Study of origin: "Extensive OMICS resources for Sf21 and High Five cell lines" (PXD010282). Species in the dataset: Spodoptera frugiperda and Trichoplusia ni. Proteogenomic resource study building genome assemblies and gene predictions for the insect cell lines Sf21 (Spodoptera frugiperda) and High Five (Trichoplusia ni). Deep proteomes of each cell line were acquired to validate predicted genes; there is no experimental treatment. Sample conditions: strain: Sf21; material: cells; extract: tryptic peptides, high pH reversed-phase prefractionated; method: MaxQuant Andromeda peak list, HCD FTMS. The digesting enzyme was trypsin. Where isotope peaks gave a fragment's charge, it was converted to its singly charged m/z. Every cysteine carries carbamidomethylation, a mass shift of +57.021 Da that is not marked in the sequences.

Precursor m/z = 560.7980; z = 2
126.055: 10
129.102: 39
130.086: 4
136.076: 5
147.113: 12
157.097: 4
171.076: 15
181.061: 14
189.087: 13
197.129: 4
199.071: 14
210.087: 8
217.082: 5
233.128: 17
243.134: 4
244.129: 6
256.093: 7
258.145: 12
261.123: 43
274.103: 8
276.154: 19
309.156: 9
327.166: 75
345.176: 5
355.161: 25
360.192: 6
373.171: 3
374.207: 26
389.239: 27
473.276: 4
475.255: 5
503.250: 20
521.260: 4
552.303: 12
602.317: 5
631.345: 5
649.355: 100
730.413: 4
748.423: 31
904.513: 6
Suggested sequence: ESGVVPYLEK (0.99)
PTMs: none | Monoisotopic mass: 1119.5812 Da | Observed mass: 1119.581 Da | Stretches of unproven order: E1-S2
Annotated peaks:
126.055: 10 <?>
129.102: 39 <y(1)-18>
130.086: 4 <y(1)-17>
136.076: 5 <immonium Y>
147.113: 12 <y(1)>
157.097: 4 <int. GV>
171.076: 15 <?>
181.061: 14 <?>
189.087: 13 <a(2)>
197.129: 4 <int. VP>
199.071: 14 <b(2)-18>
210.087: 8 <?>
217.082: 5 <b(2)>
233.128: 17 <int. PY-28>
243.134: 4 <int. LE>
244.129: 6 <int. SGV>
256.093: 7 <b(3)-18>
258.145: 12 <y(2)-18>
261.123: 43 <int. PY>
274.103: 8 <b(3)>
276.154: 19 <y(2)>
309.156: 9 <?>
327.166: 75 <?>
345.176: 5 <a(4)>
355.161: 25 <b(4)-18>
360.192: 6 <int. VPY>
373.171: 3 <b(4)>
374.207: 26 <int. PYL>
389.239: 27 <y(3)>
473.276: 4 <int. VPYL>
475.255: 5 <?>
503.250: 20 <int. PYLE>
521.260: 4 <?>
552.303: 12 <y(4)>
602.317: 5 <?>
631.345: 5 <y(5)-18>
649.355: 100 <y(5)>
730.413: 4 <y(6)-18>
748.423: 31 <y(6)>
904.513: 6 <y(8)>